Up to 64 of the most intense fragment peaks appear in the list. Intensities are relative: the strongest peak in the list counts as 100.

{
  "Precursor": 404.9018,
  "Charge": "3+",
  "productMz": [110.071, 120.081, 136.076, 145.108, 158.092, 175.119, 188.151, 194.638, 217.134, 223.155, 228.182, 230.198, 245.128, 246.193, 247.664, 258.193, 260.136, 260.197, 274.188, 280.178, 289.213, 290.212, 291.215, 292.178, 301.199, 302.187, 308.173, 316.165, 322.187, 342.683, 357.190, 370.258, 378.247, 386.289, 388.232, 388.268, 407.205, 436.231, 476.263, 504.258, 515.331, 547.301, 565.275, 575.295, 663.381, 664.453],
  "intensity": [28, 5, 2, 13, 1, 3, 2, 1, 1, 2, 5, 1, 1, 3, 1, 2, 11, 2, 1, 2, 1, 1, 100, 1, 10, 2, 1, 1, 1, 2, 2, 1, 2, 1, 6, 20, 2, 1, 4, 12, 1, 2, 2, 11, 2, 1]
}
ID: [iTRAQ4plex]-DPFAHLPK[iTRAQ4plex] [firm]
PTMs: an iTRAQ 4-plex tag on the N-terminus and an iTRAQ 4-plex tag on K8 | Molecular formula: C52[13C]6H89N13[15N]2O13 | Calculated monoisotopic mass: 1211.6906 Da | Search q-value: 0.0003 | Source protein: Elongation factor 1-gamma (Eef1g, Q9D8N0) | Position in protein: 278-285 | Organism: Mus musculus | Measured neutral mass: 1211.684 Da
Ions assigned: y1 (291.22); y2 (388.27); y2(2+) (194.64); b1 (260.14); b2 (357.19); b3 (504.26); b4 (575.30); y1-NH3 (274.19); y2-H2O (370.26); a3 (476.26); a4 (547.30); int PF-CO (217.13); int PF (245.13); int PFA (316.17); int AHL (322.19); H immonium (110.07); F immonium (120.08); cleaved tag (145.11)

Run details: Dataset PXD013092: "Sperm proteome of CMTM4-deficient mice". Source organism: Mus musculus. Recorded for this sample: material: sperm; itraq mix: Cmtm4 knockout and wild type. Protease used: trypsin. The instrument in this experiment was Q Exactive.